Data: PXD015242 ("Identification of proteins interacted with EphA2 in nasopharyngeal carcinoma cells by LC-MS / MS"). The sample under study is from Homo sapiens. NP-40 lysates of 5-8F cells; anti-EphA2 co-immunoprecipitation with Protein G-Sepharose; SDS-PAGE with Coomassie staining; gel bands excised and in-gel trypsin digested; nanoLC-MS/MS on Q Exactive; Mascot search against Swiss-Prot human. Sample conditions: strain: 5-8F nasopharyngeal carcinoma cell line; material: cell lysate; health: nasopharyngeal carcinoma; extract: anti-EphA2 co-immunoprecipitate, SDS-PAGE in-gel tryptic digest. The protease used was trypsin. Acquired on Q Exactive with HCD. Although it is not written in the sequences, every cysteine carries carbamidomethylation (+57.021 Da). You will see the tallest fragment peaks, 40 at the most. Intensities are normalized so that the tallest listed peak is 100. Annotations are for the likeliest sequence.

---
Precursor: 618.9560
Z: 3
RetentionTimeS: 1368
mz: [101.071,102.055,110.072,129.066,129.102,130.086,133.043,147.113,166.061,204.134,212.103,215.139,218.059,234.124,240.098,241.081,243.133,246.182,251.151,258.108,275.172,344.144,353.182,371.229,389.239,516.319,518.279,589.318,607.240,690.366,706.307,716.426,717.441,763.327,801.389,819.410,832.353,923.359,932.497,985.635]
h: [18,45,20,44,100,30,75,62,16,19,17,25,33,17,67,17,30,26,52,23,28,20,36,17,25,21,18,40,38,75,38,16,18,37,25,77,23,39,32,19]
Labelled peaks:
y1: 147.113
y2: 246.182
y3: 389.239
y4: 518.279
y5: 589.318
y6: 690.366
y7: 819.410
y8: 932.497
b5: 607.240
b6: 706.307
b7: 763.327
b8: 923.359
y1-H2O: 129.102
y1-NH3: 130.086
y3-H2O: 371.229
internal-LE-CO: 215.139
internal-GC: 218.059
internal-LE: 243.133
internal-AEE(+14.02): 344.144
imm E: 102.055
imm C(cam): 133.043
Match: KM(+15.99)EDSVGCLETAEE(+14.02)VK
How sure: very likely, 90%
Formula: C75H127N19O31S2 | Calculated mass: 1853.8387 Da | Error: +4.0 ppm | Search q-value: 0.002 | Measured neutral mass: 1853.846 Da | Order taken from the database: K1-S5